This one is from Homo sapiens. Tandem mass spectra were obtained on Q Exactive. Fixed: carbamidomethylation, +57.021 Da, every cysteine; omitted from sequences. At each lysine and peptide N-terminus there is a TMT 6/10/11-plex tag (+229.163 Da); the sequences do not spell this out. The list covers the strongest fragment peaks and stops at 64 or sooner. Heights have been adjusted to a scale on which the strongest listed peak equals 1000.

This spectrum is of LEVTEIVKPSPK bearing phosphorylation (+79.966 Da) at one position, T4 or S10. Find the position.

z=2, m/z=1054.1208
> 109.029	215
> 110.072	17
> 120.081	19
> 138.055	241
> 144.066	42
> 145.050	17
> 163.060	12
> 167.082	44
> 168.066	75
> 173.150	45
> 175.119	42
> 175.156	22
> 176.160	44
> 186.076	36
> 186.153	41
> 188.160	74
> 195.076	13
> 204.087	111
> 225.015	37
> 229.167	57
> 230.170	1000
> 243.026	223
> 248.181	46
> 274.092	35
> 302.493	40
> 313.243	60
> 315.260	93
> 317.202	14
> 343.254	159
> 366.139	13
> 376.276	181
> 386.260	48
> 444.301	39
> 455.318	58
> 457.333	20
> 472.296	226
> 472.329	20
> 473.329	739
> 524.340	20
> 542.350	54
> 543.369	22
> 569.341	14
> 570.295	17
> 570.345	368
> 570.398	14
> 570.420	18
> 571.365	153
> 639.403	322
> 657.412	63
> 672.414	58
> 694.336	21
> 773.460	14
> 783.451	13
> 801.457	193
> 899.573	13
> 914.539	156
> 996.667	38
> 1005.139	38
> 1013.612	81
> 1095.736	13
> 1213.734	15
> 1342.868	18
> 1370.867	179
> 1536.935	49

Modified at S10: LEVTEIVKPS(ph)PK. Evidence: b5 at 801.457, b6 at 914.539 and b8 at 1370.867. Fits S10. Does not fit T4.

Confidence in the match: confident
Identified fragments:
y1 376.276
y2 473.329
b1 343.254
b2 472.296
b3 571.365
b4 672.414
b5 801.457
b6 914.539
b7 1013.612
b8 1370.867
y2-H2O 455.318
y3-H3PO4 542.350
y4-H3PO4 639.403
y5-H3PO4 996.667
y6-H3PO4 1095.736
b5-H2O 783.451
a1 315.260
a2 444.301
a3 543.369
a5 773.460
a8 1342.868
precursor-H3PO4²⁺ 1005.139
internal VK 457.333
internal IVK 570.420
cleaved tag 230.170